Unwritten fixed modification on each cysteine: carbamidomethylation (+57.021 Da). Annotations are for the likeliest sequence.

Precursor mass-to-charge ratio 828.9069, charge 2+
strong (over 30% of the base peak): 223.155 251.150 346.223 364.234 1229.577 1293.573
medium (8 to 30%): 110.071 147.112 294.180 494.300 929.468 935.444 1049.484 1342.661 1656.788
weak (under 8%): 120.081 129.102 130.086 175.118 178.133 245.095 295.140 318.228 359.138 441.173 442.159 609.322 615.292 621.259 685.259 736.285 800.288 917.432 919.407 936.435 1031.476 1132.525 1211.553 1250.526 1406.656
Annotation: 110.071 -> imm. H; 120.081 -> imm. F; 129.102 -> y1-H2O; 130.086 -> y1-NH3; 147.112 -> y1; 223.155 -> a2; 245.095 -> internal PM[+15.9949]; 251.150 -> b2; 294.180 -> y2; 346.223 -> b3-H2O; 359.138 -> internal PM[+15.9949]N; 364.234 -> b3; 441.173 -> internal NPND; 494.300 -> y4; 609.322 -> y5; 685.259 -> internal PM[+15.9949]NPND; 917.432 -> y8-H2O; 935.444 -> y8; 1049.484 -> y9; 1132.525 -> y10-CH4SO; 1229.577 -> y11-CH4SO; 1293.573 -> y11; 1342.661 -> y12-CH4SO; 1406.656 -> y12
Suggested sequence: HLIPM[+15.9949]NPNDDSLFK, 0.99
Mods: oxidation on M5 | Molecular formula: C73H113N19O23S | Share of listed intensity explained: 86% | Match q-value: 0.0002 | Order not shown by the fragments: H1-L2, P4-M5, P7-D9, S11-L12

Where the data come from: The proteins had been digested by trypsin. Recorded on Orbitrap Fusion Lumos.